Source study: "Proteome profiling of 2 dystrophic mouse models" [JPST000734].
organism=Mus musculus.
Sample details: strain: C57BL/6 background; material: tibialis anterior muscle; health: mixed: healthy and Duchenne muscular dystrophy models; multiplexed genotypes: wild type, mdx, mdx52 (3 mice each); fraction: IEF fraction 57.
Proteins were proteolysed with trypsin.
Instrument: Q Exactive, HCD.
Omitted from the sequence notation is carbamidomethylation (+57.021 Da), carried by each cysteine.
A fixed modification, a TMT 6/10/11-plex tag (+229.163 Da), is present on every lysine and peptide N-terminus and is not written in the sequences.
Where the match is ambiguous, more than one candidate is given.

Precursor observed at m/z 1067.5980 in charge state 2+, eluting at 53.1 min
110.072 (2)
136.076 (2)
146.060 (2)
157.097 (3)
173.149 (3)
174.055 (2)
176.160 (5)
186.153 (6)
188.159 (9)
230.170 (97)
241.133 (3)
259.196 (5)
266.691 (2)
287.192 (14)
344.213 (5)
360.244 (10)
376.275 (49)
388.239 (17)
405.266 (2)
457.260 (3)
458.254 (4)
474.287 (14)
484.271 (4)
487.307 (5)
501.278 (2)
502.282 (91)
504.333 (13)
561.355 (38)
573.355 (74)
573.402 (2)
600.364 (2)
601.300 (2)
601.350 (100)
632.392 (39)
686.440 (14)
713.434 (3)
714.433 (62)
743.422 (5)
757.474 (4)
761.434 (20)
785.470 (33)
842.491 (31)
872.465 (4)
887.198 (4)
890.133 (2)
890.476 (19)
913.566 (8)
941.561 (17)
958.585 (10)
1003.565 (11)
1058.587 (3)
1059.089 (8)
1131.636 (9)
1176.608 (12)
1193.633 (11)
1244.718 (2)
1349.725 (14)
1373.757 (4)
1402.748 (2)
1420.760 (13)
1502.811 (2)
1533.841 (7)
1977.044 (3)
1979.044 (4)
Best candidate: GTNVIAGVW[Trp->Kynurenin]LEEAGQK
Chance of being right: 90%
Calculated mass: 2133.1836 Da
Mass error: -1.0 ppm
Explained intensity: 92%
Cleavages seen: 15 of 15
Source protein: Plectin (Plec, Q9QXS1)
Protein's organism: Mus musculus
Observed mass: 2133.181 Da
Order not shown by the fragments: none
What each peak is:
110.072 (2) unassigned
136.076 (2) unassigned
146.060 (2) unassigned
157.097 (3) internal GV
173.149 (3) unassigned
174.055 (2) unassigned
176.160 (5) unassigned
186.153 (6) unassigned
188.159 (9) unassigned
230.170 (97) whole tag
241.133 (3) unassigned
259.196 (5) a1
266.691 (2) unassigned
287.192 (14) b1
344.213 (5) unassigned
360.244 (10) a2
376.275 (49) y1
388.239 (17) b2
405.266 (2) unassigned
457.260 (3) unassigned
458.254 (4) unassigned
474.287 (14) a3
484.271 (4) b3-H2O
487.307 (5) y2-NH3
501.278 (2) unassigned
502.282 (91) b3
504.333 (13) y2
561.355 (38) y3
573.355 (74) a4
573.402 (2) unassigned
600.364 (2) unassigned
601.300 (2) unassigned
601.350 (100) b4
632.392 (39) y4
686.440 (14) a5
713.434 (3) unassigned
714.433 (62) b5
743.422 (5) y5-H2O
757.474 (4) a6
761.434 (20) y5
785.470 (33) b6
842.491 (31) b7
872.465 (4) y6-H2O
887.198 (4) unassigned
890.133 (2) unassigned
890.476 (19) y6
913.566 (8) a8
941.561 (17) b8
958.585 (10) unassigned
1003.565 (11) y7
1058.587 (3) precursor-H2O++
1059.089 (8) precursor-NH3++
1131.636 (9) b9
1176.608 (12) y8-NH3
1193.633 (11) y8
1244.718 (2) b10
1349.725 (14) y10
1373.757 (4) b11
1402.748 (2) y11-H2O
1420.760 (13) y11
1502.811 (2) b12
1533.841 (7) y12
1977.044 (3) unassigned
1979.044 (4) unassigned